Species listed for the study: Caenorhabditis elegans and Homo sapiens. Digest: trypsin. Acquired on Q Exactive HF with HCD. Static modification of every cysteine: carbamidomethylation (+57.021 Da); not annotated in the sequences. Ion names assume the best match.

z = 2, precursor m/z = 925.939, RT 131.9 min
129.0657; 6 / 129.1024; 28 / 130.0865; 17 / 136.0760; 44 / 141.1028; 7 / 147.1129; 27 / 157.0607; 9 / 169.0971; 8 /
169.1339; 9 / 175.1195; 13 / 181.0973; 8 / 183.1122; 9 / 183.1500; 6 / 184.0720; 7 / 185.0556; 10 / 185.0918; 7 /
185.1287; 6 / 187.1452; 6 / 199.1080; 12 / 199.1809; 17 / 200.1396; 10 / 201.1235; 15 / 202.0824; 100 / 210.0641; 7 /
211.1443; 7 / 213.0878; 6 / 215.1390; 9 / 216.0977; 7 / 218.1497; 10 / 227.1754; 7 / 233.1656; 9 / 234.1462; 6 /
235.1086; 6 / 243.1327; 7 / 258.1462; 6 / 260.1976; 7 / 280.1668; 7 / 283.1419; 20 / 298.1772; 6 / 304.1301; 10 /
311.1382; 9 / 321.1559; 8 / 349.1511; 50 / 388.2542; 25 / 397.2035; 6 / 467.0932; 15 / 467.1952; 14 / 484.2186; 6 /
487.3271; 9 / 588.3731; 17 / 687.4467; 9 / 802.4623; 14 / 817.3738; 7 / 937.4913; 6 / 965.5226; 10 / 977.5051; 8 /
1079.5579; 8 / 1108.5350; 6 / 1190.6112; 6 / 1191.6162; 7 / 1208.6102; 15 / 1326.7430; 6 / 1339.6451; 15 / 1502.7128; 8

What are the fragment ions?
| m/z | ion |
|---|---|
| 129.1024 | y1-18 |
| 130.0865 | y1-17 |
| 136.0760 | Imm-Y |
| 147.1129 | y1 |
| 184.0720 | b2-18 |
| 185.0556 | b2-17 |
| 185.1287 | int LA |
| 200.1396 | y2-18 |
| 201.1235 | y2-17 |
| 202.0824 | b2 |
| 218.1497 | y2 |
| 258.1462 | int TVG |
| 283.1419 | int FY-28 |
| 311.1382 | int FY |
| 321.1559 | a3 |
| 349.1511 | b3 |
| 388.2542 | y4 |
| 487.3271 | y5 |
| 588.3731 | y6 |
| 687.4467 | y7 |
| 802.4623 | y8 |
| 965.5226 | y9 |
| 1079.5579 | y10 |
| 1190.6112 | y11-18 |
| 1191.6162 | y11-18 M+1 |
| 1208.6102 | y11 |
| 1339.6451 | y12 |
| 1502.7128 | y13 |

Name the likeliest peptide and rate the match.
  SNFYMENYDVTVGLAK [almost certain, 99%]

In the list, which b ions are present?
b2 and b3.

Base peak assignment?
The peak at m/z 202.0824 is b2: the first 2 residues (SN), charge 1+.

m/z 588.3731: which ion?
That peak, m/z 588.3731, is y6: the last 6 residues (TVGLAK), charge 1+.